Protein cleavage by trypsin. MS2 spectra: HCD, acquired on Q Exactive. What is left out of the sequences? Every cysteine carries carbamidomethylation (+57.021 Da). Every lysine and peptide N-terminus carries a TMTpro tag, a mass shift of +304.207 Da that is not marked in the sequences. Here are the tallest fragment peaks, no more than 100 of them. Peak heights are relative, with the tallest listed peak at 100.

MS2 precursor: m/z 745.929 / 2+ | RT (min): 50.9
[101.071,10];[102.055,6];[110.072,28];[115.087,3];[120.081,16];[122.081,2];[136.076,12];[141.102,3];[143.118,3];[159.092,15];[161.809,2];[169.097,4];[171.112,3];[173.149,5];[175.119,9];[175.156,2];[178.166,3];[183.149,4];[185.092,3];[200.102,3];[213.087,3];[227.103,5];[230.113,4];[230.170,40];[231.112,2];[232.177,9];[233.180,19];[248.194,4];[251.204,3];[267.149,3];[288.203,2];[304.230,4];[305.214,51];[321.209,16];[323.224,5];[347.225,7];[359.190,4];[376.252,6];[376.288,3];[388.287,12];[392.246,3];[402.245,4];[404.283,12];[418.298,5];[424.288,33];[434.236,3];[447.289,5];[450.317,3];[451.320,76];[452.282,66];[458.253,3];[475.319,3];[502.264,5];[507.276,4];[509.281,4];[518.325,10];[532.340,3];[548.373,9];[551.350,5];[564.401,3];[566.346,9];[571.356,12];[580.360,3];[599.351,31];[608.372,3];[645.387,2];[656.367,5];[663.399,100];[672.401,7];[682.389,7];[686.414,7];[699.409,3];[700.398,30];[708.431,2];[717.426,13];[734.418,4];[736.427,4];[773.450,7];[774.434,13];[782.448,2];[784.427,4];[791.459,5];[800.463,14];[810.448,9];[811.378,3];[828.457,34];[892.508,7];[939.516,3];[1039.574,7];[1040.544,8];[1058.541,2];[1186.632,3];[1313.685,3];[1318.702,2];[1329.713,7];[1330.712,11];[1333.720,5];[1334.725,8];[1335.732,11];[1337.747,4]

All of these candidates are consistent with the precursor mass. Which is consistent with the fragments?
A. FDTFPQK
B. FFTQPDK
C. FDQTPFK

FFTQPDK, option B. Count the b and y ions that match: 4 for A, 11 for B and 4 for C.

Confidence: confident, 99%
Peaks accounted for: 101.07 is immonium Q, 120.08 is immonium F, 185.09 is internal PD-CO, 213.09 is internal PD, 230.11 is internal TQ, 305.21 is cleaved tag, 424.29 is a1, 451.32 is y1, 452.28 is b1, 566.35 is y2, 571.36 is a2, 599.35 is b2, 645.39 is y3-H2O, 663.40 is y3, 672.40 is a3, 682.39 is b3-H2O, 700.40 is b3, 773.45 is y4-H2O, 774.43 is y4-NH3, 791.46 is y4, 800.46 is a4, 810.45 is b4-H2O, 828.46 is b4, 892.51 is y5, 1039.57 is y6, 1040.54 is b6